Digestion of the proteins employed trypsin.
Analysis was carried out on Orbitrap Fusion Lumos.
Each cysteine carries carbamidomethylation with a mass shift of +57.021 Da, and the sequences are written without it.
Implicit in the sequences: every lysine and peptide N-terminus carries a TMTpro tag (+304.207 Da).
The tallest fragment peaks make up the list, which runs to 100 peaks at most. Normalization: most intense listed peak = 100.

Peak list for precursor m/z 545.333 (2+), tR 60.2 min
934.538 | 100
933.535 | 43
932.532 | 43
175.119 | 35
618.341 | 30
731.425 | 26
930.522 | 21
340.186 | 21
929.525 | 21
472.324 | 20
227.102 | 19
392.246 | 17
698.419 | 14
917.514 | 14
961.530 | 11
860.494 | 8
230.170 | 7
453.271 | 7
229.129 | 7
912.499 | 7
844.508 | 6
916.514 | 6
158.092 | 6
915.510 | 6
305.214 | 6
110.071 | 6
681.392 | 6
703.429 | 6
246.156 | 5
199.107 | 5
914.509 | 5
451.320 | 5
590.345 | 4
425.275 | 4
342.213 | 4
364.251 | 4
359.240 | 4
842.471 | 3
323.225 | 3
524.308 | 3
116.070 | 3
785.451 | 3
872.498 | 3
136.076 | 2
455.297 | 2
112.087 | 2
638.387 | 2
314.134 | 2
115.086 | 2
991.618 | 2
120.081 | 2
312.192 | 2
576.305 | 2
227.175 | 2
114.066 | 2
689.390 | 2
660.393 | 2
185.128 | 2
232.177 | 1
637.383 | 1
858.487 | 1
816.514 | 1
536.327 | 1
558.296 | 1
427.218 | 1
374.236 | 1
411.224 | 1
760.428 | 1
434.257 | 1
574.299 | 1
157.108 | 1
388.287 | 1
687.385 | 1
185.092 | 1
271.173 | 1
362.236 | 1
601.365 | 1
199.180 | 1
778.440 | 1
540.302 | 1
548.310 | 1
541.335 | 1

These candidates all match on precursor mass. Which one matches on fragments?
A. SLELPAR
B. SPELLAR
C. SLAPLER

Which one? B, SPELLAR. Series b and y, matched ions: 5 for A, 10 for B and 3 for C.

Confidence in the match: 0.99
Interpreted peaks:
mz,ion
112.087,imm R-NH3
157.108,y1-H2O+
158.092,y1-NH3+
175.119,y1+
229.129,y2-NH3+
246.156,y2+
305.214,intact tag
340.186,int. PEL
342.213,y3-NH3+
359.240,y3+
364.251,a1+
392.246,b1+
453.271,int. PELL
455.297,y4-NH3+
472.324,y4+
524.308,int. PELLA
536.327,precursor-H2O++
590.345,a3+
601.365,y5+
618.341,b3+
681.392,y6-NH3+
698.419,y6+
703.429,a4+
731.425,b4+
816.514,a5+
844.508,b5+